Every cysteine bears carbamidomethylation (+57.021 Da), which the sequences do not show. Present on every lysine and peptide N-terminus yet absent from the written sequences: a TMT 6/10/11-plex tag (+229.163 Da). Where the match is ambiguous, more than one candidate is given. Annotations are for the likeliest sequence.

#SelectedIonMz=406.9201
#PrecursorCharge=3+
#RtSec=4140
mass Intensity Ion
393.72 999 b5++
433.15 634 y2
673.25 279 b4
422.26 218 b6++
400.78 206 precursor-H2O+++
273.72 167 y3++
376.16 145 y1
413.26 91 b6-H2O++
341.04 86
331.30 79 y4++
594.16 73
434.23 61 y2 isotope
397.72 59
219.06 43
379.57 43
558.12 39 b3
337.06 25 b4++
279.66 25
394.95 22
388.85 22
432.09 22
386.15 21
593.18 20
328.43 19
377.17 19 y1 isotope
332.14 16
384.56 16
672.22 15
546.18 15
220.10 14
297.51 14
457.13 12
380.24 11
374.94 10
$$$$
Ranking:
1. NLTDLGK - very strong, 99%
Mods: only the fixed ones
Share of listed intensity explained: 84%
Bonds covered: 4 of 6
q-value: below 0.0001
Organism: Mus musculus
Observed mass: 1217.738 Da

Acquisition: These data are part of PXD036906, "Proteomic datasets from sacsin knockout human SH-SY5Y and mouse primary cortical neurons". This one is from Mus musculus. The study asks how loss of sacsin, the protein mutated in the inherited cerebellar ataxia ARSACS, causes cellular deficits. Sacsin knockout and wild type human SH-SY5Y cells and mouse primary cortical neurons were profiled by proteome, phosphoproteome, kinome and surfaceome analyses. The single run here is a TMT-multiplexed primary neuron proteome search result that combines both genotypes. Digestion protease: trypsin. Fragmentation was carried out by CID. Low-resolution MS/MS; allow 0.5 m/z on fragment masses.